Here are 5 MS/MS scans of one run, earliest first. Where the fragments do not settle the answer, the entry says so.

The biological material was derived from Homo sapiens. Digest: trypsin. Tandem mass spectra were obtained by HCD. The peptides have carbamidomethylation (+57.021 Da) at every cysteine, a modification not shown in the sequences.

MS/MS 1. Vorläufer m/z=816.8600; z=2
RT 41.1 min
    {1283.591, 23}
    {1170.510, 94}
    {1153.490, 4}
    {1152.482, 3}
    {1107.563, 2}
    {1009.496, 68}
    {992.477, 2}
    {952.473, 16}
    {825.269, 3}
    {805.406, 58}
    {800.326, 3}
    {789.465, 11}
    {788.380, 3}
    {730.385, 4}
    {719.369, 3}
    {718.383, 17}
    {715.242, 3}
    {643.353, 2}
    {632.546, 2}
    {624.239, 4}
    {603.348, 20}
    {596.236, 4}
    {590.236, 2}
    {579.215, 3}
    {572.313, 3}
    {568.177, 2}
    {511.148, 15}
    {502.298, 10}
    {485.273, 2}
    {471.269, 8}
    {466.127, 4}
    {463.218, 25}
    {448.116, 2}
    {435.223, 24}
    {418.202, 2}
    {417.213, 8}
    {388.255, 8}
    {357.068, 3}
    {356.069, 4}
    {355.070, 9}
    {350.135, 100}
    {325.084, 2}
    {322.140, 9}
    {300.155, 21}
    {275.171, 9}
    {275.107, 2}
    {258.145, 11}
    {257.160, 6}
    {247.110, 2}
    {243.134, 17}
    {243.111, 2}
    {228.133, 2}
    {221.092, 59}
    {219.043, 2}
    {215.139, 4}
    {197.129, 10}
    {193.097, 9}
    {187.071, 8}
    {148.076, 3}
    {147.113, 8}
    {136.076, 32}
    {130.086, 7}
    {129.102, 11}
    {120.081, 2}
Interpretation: YGEICGFSDTNLQK selected as M+1
Est. probability: 0.90
Marked peaks: 147.113: y1 | 275.171: y2 | 388.255: y3 | 502.298: y4 | 603.348: y5 | 805.406: y7 | 952.473: y8 | 1009.496: y9 | 221.092: b2 | 350.135: b3 | 463.218: b4 | 129.102: y1-H2O | 130.086: y1-NH3 | 257.160: y2-H2O | 258.145: y2-NH3 | 485.273: y4-NH3 | 788.380: y7-NH3 | 992.477: y9-NH3 | 193.097: a2 | 322.140: a3 | 435.223: a4 | 187.071: int. GE | 215.139: int. EI-CO | 228.133: int. NL | 243.134: int. EI | 300.155: int. GEI | 120.081: imm F | 136.076: imm Y

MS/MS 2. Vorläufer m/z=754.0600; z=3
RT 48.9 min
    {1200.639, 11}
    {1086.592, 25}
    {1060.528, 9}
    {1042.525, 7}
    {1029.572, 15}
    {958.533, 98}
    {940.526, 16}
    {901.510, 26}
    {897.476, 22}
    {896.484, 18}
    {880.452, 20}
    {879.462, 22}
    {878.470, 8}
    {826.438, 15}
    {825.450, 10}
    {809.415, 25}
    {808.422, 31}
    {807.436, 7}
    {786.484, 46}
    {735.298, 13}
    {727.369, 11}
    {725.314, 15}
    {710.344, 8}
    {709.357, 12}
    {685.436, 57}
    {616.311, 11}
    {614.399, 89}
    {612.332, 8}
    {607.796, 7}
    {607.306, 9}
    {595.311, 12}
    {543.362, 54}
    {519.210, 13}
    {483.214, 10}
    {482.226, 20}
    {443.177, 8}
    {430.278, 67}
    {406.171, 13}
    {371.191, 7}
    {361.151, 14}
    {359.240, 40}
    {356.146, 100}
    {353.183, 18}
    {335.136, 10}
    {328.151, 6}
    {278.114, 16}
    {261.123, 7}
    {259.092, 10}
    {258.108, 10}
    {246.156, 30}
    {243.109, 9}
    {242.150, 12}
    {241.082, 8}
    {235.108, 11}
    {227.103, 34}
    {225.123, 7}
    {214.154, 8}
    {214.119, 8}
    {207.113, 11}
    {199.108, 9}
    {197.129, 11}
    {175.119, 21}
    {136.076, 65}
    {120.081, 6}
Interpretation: QLQ(deam)ELNVAYNGAGDTAALALAR
Est. probability: 0.65
Lower-ranked matches: QLQELN(deam)VAYNGAGDTAALALAR, probability 0.20; Q(deam)LQELNVAYNGAGDTAALALAR, probability 0.10
The doubt is over which residue is modified.
Marked peaks for the leading candidate: 175.119: y1 | 246.156: y2 | 359.240: y3 | 430.278: y4 | 543.362: y5 | 614.399: y6 | 685.436: y7 | 786.484: y8 | 901.510: y9 | 958.533: y10 | 1029.572: y11 | 1086.592: y12 | 1200.639: y13 | 242.150: b2 | 371.191: b3 | 727.369: b6 | 826.438: b7 | 897.476: b8 | 1060.528: b9 | 940.526: y10-H2O | 225.123: b2-NH3 | 353.183: b3-H2O | 482.226: b4-H2O | 483.214: b4-NH3 | 595.311: b5-H2O | 709.357: b6-H2O | 808.422: b7-H2O | 879.462: b8-H2O | 1042.525: b9-H2O | 214.154: a2 | 207.113: int. AY-CO | 214.119: int. NV | 235.108: int. AY | 241.082: int. Q(deam)E-H2O | 243.109: int. NGA | 259.092: int. Q(deam)E | 278.114: int. YN | 335.136: int. YNG | 406.171: int. AYNG | 136.076: imm Y

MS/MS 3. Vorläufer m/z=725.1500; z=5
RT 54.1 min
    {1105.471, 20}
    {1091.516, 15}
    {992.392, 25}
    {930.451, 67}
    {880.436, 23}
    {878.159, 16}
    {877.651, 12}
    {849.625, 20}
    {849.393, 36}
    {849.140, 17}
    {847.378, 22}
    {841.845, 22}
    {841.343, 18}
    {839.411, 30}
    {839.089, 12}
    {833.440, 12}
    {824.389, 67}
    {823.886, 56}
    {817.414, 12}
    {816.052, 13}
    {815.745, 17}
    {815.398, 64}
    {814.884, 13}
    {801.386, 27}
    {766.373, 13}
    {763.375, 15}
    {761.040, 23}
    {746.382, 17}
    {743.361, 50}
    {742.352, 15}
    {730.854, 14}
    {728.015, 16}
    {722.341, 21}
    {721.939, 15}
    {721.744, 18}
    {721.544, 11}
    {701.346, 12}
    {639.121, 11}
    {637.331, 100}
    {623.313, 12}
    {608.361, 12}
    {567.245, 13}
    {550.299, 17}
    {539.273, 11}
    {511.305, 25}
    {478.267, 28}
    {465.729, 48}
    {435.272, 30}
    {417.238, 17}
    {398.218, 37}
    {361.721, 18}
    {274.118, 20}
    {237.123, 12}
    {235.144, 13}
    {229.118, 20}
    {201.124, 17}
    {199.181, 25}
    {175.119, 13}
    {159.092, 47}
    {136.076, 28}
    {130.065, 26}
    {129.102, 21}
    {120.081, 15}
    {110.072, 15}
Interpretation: IFHLPPQEDTYVEVDLEHEWTIPSHMPFSK
Est. probability: 0.90
Marked peaks: 478.267: y4 | 930.451: y8 | 465.729: y8 2+ | 1091.516: y18 2+ | 728.015: y18 3+ | 761.040: y19 3+ | 815.398: y20 3+ | 398.218: b3 | 511.305: b4 | 608.361: b5 | 417.238: b7 2+ | 539.273: b9 2+ | 129.102: y1-H2O | 721.744: p-NH3 5+ | 567.245: int. PPQED | 110.072: imm H | 120.081: imm F | 136.076: imm Y | 159.092: imm W | 721.939: p-NH3 5+ iso1

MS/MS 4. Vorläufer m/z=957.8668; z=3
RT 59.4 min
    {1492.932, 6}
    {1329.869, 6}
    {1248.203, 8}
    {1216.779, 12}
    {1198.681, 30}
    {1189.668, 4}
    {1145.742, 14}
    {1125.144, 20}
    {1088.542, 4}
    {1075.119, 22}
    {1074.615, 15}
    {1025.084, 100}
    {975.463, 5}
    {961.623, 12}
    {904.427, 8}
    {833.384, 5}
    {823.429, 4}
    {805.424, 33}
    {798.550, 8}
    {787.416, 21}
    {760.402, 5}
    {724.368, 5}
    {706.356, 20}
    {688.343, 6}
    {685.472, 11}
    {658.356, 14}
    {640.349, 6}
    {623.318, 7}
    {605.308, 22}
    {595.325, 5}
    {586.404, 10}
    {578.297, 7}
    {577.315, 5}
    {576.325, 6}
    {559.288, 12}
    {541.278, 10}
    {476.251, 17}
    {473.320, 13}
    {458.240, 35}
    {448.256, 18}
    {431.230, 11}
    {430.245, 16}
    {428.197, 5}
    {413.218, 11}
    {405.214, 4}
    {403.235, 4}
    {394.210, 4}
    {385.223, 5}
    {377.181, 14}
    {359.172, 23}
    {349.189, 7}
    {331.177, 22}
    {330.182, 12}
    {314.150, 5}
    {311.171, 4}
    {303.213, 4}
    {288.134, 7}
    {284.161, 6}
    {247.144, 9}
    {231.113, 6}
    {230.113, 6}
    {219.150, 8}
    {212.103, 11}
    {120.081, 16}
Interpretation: AGTFVFTVPAMQEYLAALYIVLGLRK
Est. probability: 0.99
Marked peaks: 303.213: y2 | 473.320: y4 | 586.404: y5 | 685.472: y6 | 798.550: y7 | 961.623: y8 | 1145.742: y10 | 1216.779: y11 | 1329.869: y12 | 1492.932: y13 | 1025.084: y18 2+ | 1074.615: y19 2+ | 1125.144: y20 2+ | 1198.681: y21 2+ | 1248.203: y22 2+ | 230.113: b3 | 377.181: b4 | 476.251: b5 | 623.318: b6 | 724.368: b7 | 823.429: b8 | 1189.668: y21-H2O 2+ | 212.103: b3-H2O | 359.172: b4-H2O | 458.240: b5-H2O | 605.308: b6-H2O | 706.356: b7-H2O | 805.424: b8-H2O | 349.189: a4 | 448.256: a5 | 595.325: a6 | 219.150: int. FV-CO | 247.144: int. FV | 394.210: int. FVF | 405.214: int. GTFV | 428.197: int. PAMQ | 120.081: imm F | 1075.119: y19 2+ iso1

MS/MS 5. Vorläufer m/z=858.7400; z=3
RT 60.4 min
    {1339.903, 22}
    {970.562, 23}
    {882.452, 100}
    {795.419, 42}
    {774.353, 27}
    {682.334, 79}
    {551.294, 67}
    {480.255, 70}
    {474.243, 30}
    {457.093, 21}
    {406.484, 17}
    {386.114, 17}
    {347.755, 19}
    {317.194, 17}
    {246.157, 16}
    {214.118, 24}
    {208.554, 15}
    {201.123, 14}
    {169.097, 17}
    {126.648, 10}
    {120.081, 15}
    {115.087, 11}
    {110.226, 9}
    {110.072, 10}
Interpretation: LN(deam)FSGETLDSTDPSNLSLMAYAAR
Est. probability: 0.60
Lower-ranked matches: LNFSGETLDSTDPSN(deam)LSLMAYAAR, probability 0.30
The doubt is over which residue is modified.
Marked peaks for the leading candidate: 246.157: y2 | 317.194: y3 | 480.255: y4 | 551.294: y5 | 682.334: y6 | 795.419: y7 | 882.452: y8 | 201.123: a2 | 120.081: imm F